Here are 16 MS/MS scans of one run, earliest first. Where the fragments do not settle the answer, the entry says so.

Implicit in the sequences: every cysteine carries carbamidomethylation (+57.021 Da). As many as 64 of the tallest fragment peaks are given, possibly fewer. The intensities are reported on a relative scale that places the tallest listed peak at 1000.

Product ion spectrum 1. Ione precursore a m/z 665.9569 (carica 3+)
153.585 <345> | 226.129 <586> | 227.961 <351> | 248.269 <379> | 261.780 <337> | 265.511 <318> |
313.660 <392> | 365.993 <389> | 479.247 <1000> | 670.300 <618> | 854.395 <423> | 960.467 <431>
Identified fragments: 670.30 y5, 854.40 y7 +PS, 479.25 b4, 313.66 b5 2+ +F
Proposed peptide: RGQHFCPDGSPSPCHEK
Chance of being right: 0.90

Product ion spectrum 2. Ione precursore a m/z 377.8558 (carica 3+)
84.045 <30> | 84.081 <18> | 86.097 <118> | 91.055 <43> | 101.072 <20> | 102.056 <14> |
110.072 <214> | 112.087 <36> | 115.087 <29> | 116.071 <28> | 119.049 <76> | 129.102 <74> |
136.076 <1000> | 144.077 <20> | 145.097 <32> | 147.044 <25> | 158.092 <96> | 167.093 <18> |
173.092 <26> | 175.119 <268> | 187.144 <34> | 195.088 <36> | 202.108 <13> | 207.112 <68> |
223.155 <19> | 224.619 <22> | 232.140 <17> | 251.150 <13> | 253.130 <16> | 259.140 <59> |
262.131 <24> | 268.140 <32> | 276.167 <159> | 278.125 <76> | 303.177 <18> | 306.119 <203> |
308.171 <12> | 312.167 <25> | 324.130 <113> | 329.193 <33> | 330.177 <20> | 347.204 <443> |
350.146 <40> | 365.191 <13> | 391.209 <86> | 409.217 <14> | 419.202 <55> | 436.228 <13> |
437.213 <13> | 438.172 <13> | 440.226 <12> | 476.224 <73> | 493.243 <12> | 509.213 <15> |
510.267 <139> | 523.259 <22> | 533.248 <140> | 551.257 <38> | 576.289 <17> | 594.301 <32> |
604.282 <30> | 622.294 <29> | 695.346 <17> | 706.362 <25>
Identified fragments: 175.12 y1 +R, 276.17 y2 +T, 347.20 y3 +A, 510.27 y4 +Y, 695.35 y7 +GGA, 324.13 b3 +EGH, 437.21 b4 +I, 551.26 b6 +GG, 622.29 b7 +A, 158.09 y1-NH3, 259.14 y2-NH3, 329.19 y3-H2O, 330.18 y3-NH3, 493.24 y4-NH3, 306.12 b3-H2O, 419.20 b4-H2O, 476.22 b5-H2O, 533.25 b6-H2O, 604.28 b7-H2O, 102.06 a1, 409.22 a4, 523.26 a6, 594.30 a7, 145.10 int(AT-CO), 167.09 int(GH-CO), 173.09 int(AT), 195.09 int(GH), 223.16 int(HI-CO), 251.15 int(HI), 308.17 int(GHI), 365.19 int(GHIG), 84.05 imm E-H2O, 86.10 imm L/I, 110.07 imm H, 112.09 imm R-NH3, 136.08 imm Y
Proposed peptide: EGHIGGAYATR
Chance of being right: 0.99

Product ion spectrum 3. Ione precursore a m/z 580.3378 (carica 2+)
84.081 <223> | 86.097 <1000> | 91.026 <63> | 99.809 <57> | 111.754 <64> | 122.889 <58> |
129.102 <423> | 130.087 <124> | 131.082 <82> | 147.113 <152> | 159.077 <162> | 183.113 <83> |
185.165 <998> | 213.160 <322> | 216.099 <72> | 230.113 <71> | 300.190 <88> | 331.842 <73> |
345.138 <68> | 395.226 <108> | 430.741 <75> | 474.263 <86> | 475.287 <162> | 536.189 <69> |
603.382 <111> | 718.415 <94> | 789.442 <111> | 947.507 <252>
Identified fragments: 147.11 y1 +K, 475.29 y4 +TNI, 603.38 y5 +K, 718.42 y6 +D, 789.44 y7 +A, 395.23 y7 2+, 430.74 y8 2+ +A, 947.51 y9 +S, 474.26 y9 2+, 213.16 b2 +VL, 300.19 b3 +S, 129.10 y1-H2O, 130.09 y1-NH3, 185.17 a2, 131.08 int(SA-CO), 159.08 int(SA), 216.10 int(TN), 230.11 int(SAA), 345.14 int(SAAD), 84.08 imm K-NH3, 86.10 imm L/I
Proposed peptide: VLSAADKTNIK
Chance of being right: 0.99

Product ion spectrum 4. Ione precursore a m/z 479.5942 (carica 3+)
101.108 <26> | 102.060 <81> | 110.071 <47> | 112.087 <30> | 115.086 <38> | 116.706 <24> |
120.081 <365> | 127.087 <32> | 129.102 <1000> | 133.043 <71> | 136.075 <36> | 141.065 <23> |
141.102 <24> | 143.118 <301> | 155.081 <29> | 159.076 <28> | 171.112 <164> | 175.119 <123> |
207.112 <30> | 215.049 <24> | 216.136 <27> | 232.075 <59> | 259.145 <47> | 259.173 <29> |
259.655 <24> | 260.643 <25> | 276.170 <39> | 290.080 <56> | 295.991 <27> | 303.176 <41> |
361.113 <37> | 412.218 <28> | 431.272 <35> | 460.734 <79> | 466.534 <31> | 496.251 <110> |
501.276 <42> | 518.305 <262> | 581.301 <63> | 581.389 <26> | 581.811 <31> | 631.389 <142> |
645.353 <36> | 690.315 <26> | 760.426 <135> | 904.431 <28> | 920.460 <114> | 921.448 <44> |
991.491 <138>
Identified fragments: 175.12 y1 +R, 303.18 y2 +Q, 431.27 y3 +K, 216.14 y3 2+, 518.31 y4 +S, 259.66 y4 2+, 631.39 y5 +I, 760.43 y6 +E, 920.46 y7 +C, 460.73 y7 2+, 991.49 y8 +A, 496.25 y8 2+, 581.30 y10 2+ +GI, 645.35 y11 2+ +K, 276.17 b2 +FK, 501.28 y4-NH3, 259.15 b2-NH3, 143.12 int(GI-CO), 171.11 int(GI), 232.08 int(AC), 290.08 int(CE), 101.11 imm K, 112.09 imm R-NH3, 120.08 imm F, 133.04 imm C(cam)
Proposed peptide: FKGIACEISKQR
Chance of being right: 0.99

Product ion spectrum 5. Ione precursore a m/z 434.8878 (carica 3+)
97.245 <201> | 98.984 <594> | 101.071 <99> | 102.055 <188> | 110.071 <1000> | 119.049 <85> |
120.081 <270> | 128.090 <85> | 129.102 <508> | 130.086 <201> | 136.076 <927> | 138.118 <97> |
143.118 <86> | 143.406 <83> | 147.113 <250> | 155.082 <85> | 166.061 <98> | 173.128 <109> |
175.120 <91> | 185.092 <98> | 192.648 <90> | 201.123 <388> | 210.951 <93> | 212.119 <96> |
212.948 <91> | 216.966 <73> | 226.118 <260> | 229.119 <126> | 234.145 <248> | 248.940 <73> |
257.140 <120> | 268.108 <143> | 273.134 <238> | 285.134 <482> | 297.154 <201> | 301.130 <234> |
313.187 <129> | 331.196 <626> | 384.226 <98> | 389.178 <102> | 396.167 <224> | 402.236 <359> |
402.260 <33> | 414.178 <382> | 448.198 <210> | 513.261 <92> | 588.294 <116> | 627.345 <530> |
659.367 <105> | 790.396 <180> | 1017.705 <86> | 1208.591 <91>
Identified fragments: 147.11 y1 +K, 234.15 y2 +S, 331.20 y3 +P, 402.24 y4 +A, 627.35 y6 +PQ, 790.40 y7 +Y, 229.12 b2 +VE, 129.10 y1-H2O, 130.09 y1-NH3, 313.19 y3-H2O, 384.23 y4-H2O, 513.26 y5-NH3, 257.14 y5-NH3 2+, 201.12 a2, 185.09 int(PS), 226.12 int(PQ), 273.13 int(HY-CO), 285.13 int(FH), 297.15 int(PQA), 301.13 int(HY), 396.17 int(EFH-H2O), 414.18 int(EFH), 448.20 int(FHY), 101.07 imm Q, 102.06 imm E, 110.07 imm H, 120.08 imm F, 136.08 imm Y
Proposed peptide: VEFHYPQAPSK
Chance of being right: 0.99

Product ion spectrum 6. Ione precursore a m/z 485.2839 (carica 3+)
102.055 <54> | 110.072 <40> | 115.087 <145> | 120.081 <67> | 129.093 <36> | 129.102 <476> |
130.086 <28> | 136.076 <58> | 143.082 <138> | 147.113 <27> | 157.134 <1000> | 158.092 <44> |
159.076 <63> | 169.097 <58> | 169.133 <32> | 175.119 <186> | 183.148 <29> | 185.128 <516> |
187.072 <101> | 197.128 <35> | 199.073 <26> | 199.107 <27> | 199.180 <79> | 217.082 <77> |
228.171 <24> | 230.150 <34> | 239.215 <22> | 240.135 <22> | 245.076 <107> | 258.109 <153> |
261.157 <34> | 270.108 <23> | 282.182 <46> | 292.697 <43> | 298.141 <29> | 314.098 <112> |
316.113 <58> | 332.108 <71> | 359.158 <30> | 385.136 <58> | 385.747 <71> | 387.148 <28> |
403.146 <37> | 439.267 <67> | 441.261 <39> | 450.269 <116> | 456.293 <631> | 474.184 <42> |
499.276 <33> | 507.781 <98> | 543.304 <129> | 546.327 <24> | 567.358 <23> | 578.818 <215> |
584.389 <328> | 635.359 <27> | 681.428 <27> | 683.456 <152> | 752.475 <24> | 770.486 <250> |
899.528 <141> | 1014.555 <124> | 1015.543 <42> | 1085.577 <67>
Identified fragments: 175.12 y1 +R, 543.30 y9 2+, 578.82 y10 2+ +A, 635.36 y11 2+ +L, 185.13 b2 +LA, 158.09 y1-NH3, 157.13 a2
Proposed peptide: LALAQVDDLQLVR
Chance of being right: 0.55

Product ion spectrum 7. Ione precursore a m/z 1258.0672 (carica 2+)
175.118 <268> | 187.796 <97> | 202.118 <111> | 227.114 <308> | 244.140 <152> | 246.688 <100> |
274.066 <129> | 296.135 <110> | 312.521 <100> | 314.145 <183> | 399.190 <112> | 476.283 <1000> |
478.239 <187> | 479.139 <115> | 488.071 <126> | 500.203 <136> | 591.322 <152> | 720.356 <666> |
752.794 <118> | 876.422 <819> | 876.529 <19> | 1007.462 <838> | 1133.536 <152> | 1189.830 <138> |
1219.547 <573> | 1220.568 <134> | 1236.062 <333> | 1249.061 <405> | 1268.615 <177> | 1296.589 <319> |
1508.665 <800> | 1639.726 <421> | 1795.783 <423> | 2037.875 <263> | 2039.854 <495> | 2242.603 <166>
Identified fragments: 175.12 y1 +R, 476.28 y4 +LTS, 720.36 y6 +ED, 1007.46 y9 +ATD, 1219.55 y11 +PD, 1639.73 y14 +EQY, 2037.88 y18, 244.14 b2 +SR, 478.24 b4 +SF, 876.42 b8, 1133.54 b10 +EQ, 1296.59 b11 +Y, 1508.67 b13 +PD, 1795.78 b16 +ATD, 2039.85 b18 +ED, 227.11 b2-NH3, 314.15 b3-NH3, 1249.06 prec-H2O 2+, 399.19 int(PVSD), 500.20 int(PDATD)
Proposed peptide: SRSFPVSDEQYPDATDEDLTSR
Chance of being right: 0.90

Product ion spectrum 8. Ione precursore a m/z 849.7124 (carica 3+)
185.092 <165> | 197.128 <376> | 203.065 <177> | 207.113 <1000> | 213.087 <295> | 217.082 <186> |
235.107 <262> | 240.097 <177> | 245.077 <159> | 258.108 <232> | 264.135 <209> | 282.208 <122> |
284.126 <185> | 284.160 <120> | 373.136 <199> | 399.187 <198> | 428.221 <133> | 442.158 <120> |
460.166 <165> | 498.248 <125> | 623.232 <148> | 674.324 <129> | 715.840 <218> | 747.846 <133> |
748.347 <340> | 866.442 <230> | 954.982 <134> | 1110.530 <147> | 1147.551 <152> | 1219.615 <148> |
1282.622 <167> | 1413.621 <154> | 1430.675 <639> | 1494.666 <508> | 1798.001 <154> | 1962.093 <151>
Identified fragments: 866.44 y7, 498.25 y8 2+ +E, 1110.53 y9 +D, 1494.67 y13, 747.85 y13 2+, 235.11 b2 +SF, 1430.68 y13-CH4SO, 715.84 y13-CH4SO 2+, 207.11 a2, 284.13 int(PDA), 284.16 int(PVS), 373.14 int(DEQ), 399.19 int(PVSD), 460.17 int(SDEQ)
Proposed peptide: SFPVSDEQYPDATDEDLTSRM[+15.9949]K
Chance of being right: 0.60

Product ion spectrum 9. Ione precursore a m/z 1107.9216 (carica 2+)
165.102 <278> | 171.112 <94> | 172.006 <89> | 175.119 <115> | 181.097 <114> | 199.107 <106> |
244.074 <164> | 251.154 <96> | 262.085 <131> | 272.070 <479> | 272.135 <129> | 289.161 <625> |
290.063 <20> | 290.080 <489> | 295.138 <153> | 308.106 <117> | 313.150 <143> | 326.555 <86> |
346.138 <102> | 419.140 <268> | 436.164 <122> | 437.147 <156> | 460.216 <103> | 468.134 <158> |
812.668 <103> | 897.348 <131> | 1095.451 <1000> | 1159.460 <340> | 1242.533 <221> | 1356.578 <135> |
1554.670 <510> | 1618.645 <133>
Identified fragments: 175.12 y1 +R, 289.16 y2 +N, 1159.46 y9, 1618.65 y13, 290.08 b2 +EC, 437.15 b3 +F, 272.14 y2-NH3, 897.35 y7-CH4SO, 1095.45 y9-CH4SO, 1554.67 y13-CH4SO, 272.07 b2-H2O, 419.14 b3-H2O, 262.09 a2, 171.11 int(PT-CO), 181.10 int(PT-H2O), 199.11 int(PT), 295.14 int(PTN-H2O), 308.11 int(CF), 313.15 int(PTN), 460.22 int(PTNF), 468.13 int(CFC)
Proposed peptide: ECFCPTNFPTSM[+15.9949]YCDNR
Chance of being right: 0.90

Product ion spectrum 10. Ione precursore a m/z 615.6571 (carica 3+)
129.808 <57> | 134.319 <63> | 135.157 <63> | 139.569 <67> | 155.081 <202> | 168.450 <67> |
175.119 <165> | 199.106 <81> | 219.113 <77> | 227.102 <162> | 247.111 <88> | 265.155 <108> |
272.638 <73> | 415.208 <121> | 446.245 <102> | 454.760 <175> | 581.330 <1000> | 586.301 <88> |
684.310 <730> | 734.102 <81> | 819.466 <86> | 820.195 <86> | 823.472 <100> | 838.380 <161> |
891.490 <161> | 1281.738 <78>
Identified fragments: 175.12 y1 +R, 454.76 y7 2+, 581.33 y10 2+ +PGV, 415.21 b3 +[-17.0265]-QFR, 684.31 b6 +GPD, 838.38 b8 +PG, 891.49 y7-NH3, 446.25 y7-NH3 2+, 155.08 int(GP)
Proposed peptide: [-17.0265]-QFRGPDPGVPAYRFVR
Chance of being right: 0.90

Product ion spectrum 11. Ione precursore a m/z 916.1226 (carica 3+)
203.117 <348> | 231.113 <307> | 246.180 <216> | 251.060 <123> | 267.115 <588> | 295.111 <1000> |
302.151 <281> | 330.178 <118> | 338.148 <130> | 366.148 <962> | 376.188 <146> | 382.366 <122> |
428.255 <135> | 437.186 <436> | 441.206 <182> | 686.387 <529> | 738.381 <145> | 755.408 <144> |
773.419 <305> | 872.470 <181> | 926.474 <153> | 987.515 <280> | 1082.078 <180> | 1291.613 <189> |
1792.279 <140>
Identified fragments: 246.18 y2 +VK, 686.39 y7, 773.42 y8 +S, 872.47 y9 +V, 987.52 y10 +D, 1082.08 y20 2+, 295.11 b2 +M[+15.9949]F, 366.15 b3 +A, 437.19 b4 +A, 428.26 y4-NH3, 755.41 y8-H2O, 231.11 b2-CH4SO, 302.15 b3-CH4SO, 1291.61 b24-H2O 2+, 267.12 a2, 338.15 a3
Proposed peptide: M[+15.9949]FAAFPTTKTYFSHIDVSPGSAQVK
Chance of being right: 0.90

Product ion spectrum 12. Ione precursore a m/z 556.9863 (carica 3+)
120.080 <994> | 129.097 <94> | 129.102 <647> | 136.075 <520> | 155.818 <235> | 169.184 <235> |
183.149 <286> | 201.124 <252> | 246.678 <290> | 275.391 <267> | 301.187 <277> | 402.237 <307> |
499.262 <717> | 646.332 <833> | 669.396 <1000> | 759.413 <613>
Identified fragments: 301.19 y3 +GPK, 402.24 y4 +T, 669.40 y7 +PLG, 499.26 b5, 646.33 b6 +F, 759.41 b7 +I, 129.10 y1-H2O, 120.08 imm F
Proposed peptide: AGRVDFILQPLGTGPK
Chance of being right: 0.90

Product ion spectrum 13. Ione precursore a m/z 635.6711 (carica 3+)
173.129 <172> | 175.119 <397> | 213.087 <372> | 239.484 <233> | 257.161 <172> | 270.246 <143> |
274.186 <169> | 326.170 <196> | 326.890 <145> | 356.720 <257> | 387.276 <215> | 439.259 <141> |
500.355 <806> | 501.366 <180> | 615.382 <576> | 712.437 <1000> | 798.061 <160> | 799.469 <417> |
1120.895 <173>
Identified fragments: 175.12 y1 +R, 274.19 y2 +V, 387.28 y3 +L, 500.36 y4 +L, 615.38 y5 +D, 712.44 y6 +P, 356.72 y6 2+, 799.47 y7 +S, 257.16 y2-NH3, 213.09 int(PD), 326.17 int(PDL), 439.26 int(PDLL)
Proposed peptide: KILSDFEDSASPDLLVR
Chance of being right: 0.90

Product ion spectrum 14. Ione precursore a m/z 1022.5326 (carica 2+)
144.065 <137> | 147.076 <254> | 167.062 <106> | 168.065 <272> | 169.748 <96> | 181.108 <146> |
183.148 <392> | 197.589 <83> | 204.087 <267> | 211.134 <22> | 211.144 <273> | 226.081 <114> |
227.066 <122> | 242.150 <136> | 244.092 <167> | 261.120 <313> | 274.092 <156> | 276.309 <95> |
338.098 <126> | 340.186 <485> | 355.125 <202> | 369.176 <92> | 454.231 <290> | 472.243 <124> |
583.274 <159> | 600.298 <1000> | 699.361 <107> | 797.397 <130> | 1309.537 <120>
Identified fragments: 147.08 y1 +Q, 261.12 y2 +N, 600.30 y5 +PLE, 699.36 y6 +V, 242.15 b2 +IQ, 244.09 y2-NH3, 583.27 y5-NH3, 340.19 int(PLE), 454.23 int(PLEN)
Proposed peptide: IQASVATNSIASTTVPLENQ
Chance of being right: 0.90

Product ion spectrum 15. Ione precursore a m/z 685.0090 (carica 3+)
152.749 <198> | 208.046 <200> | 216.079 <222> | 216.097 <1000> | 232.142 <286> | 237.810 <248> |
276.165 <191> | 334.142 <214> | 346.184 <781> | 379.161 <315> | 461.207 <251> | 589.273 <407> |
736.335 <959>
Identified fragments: 232.14 y2 +GR, 346.18 y3 +N, 461.21 y4 +D, 589.27 y5 +Q, 736.34 y6 +F, 216.10 b2 +TN, 379.16 b3 +Y
Proposed peptide: TNYLGLLATNQQFQDNGR
Chance of being right: 0.90

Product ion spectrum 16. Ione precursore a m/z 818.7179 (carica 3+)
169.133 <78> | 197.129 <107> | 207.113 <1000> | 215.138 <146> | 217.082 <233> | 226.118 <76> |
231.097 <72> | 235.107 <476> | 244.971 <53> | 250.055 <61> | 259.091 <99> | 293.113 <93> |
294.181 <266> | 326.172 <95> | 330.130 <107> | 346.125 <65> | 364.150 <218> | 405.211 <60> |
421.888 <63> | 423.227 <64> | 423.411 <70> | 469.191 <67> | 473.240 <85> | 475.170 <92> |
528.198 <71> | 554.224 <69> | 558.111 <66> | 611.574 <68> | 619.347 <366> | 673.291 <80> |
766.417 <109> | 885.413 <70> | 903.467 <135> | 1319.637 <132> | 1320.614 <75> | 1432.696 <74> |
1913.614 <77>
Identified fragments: 294.18 y2 +FK, 423.23 y3 +E, 619.35 y5 +PV, 766.42 y6 +F, 903.47 y7 +H, 1319.64 y11, 1432.70 y12 +L, 235.11 b2 +AY, 364.15 b3 +E, 405.21 y3-H2O, 207.11 a2, 169.13 int(PV-CO), 197.13 int(PV), 217.08 int(SE), 231.10 int(EE-CO), 259.09 int(EE), 293.11 int(YE), 326.17 int(PVE), 330.13 int(EEA), 346.13 int(SEE), 473.24 int(FPVE), 475.17 int(SEEE)
Proposed peptide: AYELSEEEALDVSDHFPVEFK
Chance of being right: 0.90

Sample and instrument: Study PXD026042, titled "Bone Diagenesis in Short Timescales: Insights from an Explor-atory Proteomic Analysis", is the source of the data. The sample is from Rattus rattus. Exploratory bottom-up proteomics of rat limb bones to see how post-mortem conditions affect bone protein decay over short forensic timescales. Whole carcasses and excised fleshed limbs were exposed on a plastic surface, and defleshed bones were buried in soil. Samples were retrieved at intervals over 28 weeks, with 0-week controls. Bone decalcified in 10% formic acid; the insoluble pellet was extracted with guanidine hydrochloride, buffer-exchanged, reduced, alkylated, trypsin-digested and C18-desalted; nanoLC-MS/MS on a Q Exactive Plus with a top-10 DDA method. Conditions of this sample: material: limb bone; extract: acid-insoluble guanidine hydrochloride extract. Protease: trypsin.